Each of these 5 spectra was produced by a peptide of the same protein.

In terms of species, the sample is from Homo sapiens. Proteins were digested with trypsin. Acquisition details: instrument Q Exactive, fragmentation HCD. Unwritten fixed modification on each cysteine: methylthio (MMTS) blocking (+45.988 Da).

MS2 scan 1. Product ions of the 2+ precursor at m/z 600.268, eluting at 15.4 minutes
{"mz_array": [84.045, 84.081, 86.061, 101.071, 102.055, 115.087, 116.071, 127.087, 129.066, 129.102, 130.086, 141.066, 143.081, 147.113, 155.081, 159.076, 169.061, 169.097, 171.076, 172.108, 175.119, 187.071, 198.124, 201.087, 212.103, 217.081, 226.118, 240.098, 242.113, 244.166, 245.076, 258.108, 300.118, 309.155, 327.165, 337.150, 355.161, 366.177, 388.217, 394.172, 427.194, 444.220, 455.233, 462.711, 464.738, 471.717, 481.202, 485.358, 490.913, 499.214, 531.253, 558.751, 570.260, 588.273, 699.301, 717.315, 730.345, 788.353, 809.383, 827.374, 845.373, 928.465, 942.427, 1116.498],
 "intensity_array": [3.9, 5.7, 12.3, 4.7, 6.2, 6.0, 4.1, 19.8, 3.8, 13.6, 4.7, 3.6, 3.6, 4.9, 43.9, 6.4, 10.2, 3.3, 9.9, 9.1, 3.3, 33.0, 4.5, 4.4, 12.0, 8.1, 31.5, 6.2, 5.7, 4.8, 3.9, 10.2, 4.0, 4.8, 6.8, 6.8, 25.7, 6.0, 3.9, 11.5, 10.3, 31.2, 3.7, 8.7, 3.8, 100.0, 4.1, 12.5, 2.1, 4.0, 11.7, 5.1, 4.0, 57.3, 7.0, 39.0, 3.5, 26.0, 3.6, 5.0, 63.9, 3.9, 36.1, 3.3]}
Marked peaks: y4 at 444.220, y5 +S at 531.253, y6 +G at 588.273, y7 +E at 717.315, y8 +A at 788.353, y9 +G at 845.373, y10 +P at 942.427, y10^2 at 471.717, b2 +EG at 187.071, b3 +A at 258.108, b4 +P at 355.161, y4-NH3 at 427.194, y6-H2O at 570.260, y7-H2O at 699.301, y10-H2O^2 at 462.711, b2-H2O at 169.061, b3-H2O at 240.098, b4-H2O at 337.150, b5-H2O at 394.172, a1 at 102.055, a2 at 159.076, a4 at 327.165, int GA-CO at 101.071, int PG-CO at 127.087, int GA at 129.066, int PG at 155.081, int AP at 169.097, int AE at 201.087, int GAP at 226.118, int GSP at 242.113, int PGAEGS at 499.214, imm. E-H2O at 84.045
Candidates, best first: {"EGAPGAEGSPGRD": "99%"}

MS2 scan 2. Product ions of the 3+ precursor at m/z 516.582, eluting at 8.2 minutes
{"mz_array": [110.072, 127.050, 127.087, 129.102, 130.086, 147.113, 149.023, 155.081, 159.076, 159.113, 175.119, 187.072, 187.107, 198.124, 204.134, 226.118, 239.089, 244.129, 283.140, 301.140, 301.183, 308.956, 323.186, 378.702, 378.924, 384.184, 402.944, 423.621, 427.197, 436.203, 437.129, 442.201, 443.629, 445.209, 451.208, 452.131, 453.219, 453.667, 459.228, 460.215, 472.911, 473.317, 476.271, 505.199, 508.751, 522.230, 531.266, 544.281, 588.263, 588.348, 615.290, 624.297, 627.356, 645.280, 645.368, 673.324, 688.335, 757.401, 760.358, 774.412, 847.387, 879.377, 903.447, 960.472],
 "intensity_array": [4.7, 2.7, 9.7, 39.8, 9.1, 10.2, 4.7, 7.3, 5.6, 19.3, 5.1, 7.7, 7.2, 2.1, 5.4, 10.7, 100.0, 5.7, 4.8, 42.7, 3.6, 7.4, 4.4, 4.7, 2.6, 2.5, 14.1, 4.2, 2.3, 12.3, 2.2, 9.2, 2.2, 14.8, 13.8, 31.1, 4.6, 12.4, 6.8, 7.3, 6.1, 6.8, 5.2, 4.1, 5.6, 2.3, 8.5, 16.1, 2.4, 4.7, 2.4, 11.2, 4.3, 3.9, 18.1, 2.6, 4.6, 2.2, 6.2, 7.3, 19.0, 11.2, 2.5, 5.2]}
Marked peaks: y1 +K at 147.113, y3^2 +GI at 159.113, y4 +R at 473.317, y5 +D at 588.348, y6 +G at 645.368, y6^2 at 323.186, y7 +Q[Deamidated] at 774.412, y8 +E at 903.447, y9 +G at 960.472, y10^2 +T at 531.266, y12^2 +GE at 624.297, y13^2 +K at 688.335, y13^3 at 459.228, b6 at 588.263, b7 +G at 645.280, y1-H2O at 129.102, y1-NH3 at 130.086, y6-H2O at 627.356, y7-H2O^2 at 378.702, y12-H2O^2 at 615.290, b3-H2O at 283.140
Candidates, best first: {"GDKGETGEQ[Deamidated]GDRGIK": "99%"}

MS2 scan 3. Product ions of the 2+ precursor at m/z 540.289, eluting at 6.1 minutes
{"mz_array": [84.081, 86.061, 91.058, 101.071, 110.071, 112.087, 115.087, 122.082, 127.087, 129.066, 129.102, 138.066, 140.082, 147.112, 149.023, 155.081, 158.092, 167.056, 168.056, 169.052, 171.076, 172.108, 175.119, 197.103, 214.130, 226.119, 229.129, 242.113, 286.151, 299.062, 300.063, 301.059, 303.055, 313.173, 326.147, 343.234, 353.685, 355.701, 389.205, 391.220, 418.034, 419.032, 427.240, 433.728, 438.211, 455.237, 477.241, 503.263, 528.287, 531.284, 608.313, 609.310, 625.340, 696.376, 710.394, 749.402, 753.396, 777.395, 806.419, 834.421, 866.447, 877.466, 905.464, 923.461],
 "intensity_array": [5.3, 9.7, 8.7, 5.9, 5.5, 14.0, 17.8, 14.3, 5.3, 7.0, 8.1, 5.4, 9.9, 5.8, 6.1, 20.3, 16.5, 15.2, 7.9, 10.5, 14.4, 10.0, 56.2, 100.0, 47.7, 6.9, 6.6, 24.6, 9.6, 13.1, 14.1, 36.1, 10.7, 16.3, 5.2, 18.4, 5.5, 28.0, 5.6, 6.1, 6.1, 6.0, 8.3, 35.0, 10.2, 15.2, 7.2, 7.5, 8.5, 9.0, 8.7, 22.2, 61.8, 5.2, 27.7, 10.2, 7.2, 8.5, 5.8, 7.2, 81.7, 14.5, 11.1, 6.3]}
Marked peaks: y1 +R at 175.119, y6 at 528.287, y7 +P at 625.340, y7^2 at 313.173, y8 +A at 696.376, y9 +G at 753.396, y10 +P[Oxidation] at 866.447, y10^2 at 433.728, b2 +GR at 214.130, b5 +P[Oxidation]GA at 455.237, b7 +PG at 609.310, b8^2 +P at 353.685, b9 +A at 777.395, b9^2 at 389.205, b10 +G at 834.421, b11 +A at 905.464, y1-NH3 at 158.092, y2-NH3 at 229.129, y3-NH3 at 286.151, y7-NH3 at 608.313, y11-NH3^2 at 503.263, b2-NH3 at 197.103, b5-NH3 at 438.211, a5 at 427.240, a9 at 749.402, a11 at 877.466, precursor-H2O^2 at 531.284, int GA-CO at 101.071, int PG-CO at 127.087, int GA at 129.066, int PG at 155.081, int P[Oxidation]G at 171.076, int GAP at 226.119, int P[Oxidation]GA at 242.113, imm. R-NH3 at 112.087
Candidates, best first: {"GRP[Oxidation]GAPGPAGAR": "90%"}

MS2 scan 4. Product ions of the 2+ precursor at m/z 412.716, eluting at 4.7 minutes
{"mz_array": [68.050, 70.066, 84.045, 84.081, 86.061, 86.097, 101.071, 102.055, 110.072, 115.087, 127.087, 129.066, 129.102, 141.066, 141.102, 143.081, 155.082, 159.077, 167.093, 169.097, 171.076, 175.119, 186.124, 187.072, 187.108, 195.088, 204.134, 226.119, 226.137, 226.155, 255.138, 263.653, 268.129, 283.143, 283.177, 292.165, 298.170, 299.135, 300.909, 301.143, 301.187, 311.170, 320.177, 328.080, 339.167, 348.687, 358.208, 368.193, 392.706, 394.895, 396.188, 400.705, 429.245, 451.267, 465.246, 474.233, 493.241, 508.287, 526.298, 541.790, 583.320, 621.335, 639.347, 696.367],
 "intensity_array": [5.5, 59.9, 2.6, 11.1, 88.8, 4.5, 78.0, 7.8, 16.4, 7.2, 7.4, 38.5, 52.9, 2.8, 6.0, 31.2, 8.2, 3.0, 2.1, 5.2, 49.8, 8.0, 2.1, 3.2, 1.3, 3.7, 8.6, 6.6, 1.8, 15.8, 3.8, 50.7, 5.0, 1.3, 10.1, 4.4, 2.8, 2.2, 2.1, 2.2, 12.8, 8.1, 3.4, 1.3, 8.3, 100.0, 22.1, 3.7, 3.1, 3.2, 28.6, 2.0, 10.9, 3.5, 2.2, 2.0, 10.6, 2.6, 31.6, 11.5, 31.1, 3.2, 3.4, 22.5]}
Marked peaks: y2 +KG at 204.134, y3 +P at 301.187, y4 +G at 358.208, y5 +A at 429.245, y6 +P at 526.298, y6^2 at 263.653, y7 +G at 583.320, y7^2 at 292.165, b4 at 299.135, b5 +P at 396.188, y2-H2O at 186.124, y2-NH3 at 187.108, y3-H2O at 283.177, y6-NH3^2 at 255.138, a5 at 368.193, int GPA at 226.119, int SPGP at 339.167, int PAGPK at 451.267, imm. P at 70.066, imm. K-NH3 at 84.081
Candidates, best first: {"GSPGPAGPKG": "99%"}

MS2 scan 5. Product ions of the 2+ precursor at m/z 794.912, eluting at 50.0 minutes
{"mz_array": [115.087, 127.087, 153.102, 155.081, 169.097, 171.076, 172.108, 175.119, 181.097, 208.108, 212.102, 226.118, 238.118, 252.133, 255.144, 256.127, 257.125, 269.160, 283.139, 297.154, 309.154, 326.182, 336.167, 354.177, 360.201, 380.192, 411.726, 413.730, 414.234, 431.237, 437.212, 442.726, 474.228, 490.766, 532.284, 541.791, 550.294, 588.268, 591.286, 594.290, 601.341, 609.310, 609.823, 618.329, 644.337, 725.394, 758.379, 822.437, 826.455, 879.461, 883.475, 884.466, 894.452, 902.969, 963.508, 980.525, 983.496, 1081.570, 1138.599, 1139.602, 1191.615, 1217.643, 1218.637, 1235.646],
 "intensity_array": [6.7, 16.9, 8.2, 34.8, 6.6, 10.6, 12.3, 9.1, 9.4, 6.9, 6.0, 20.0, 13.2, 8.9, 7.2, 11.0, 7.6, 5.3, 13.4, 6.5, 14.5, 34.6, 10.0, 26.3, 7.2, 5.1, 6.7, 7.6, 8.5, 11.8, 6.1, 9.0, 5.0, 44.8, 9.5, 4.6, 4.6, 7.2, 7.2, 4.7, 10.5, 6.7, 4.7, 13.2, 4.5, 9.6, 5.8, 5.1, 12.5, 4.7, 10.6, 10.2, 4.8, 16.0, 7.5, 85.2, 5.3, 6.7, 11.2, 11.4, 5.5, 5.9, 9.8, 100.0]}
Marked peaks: y1 +R at 175.119, y3 +GQ at 360.201, y4 +A at 431.237, y6 +GI at 601.341, y8 +PQ at 826.455, y9 +G at 883.475, y10 +P at 980.525, y10^2 at 490.766, y11 +T at 1081.570, y12 +G at 1138.599, y13 +P at 1235.646, y13^2 at 618.329, b2 +GP at 155.081, b3 +A at 226.118, b4 +G at 283.139, b5 +A at 354.177, y10-NH3 at 963.508, y11-H2O^2 at 532.284, y13-H2O at 1217.643, b3-H2O at 208.108, b5-H2O at 336.167, b8-H2O at 591.286, a2 at 127.087, a4 at 255.144, a5 at 326.182, int PA at 169.097, int PGT-H2O at 238.118, int PGP at 252.133, int PGT at 256.127, int AGQ at 257.125, int PAGA at 297.154, int PGPQ at 380.192, int PGPQG at 437.212, int PGPQGI at 550.294, y12 iso1 at 1139.602
Candidates, best first: {"GPAGAPGTPGPQGIAGQR": "99%"}

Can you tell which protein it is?
Collagen alpha-1(I) chain (COL1A1, P02452).

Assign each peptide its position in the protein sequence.
GRPGAPGPAGAR (311-322), GSPGPAGPKG (512-521), GPAGAPGTPGPQGIAGQR (941-958), EGAPGAEGSPGRD (1015-1027), GDKGETGEQGDRGIK (1094-1108).

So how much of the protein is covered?
Of the 1464 residues in the protein, the peptides cover 68, or 5%.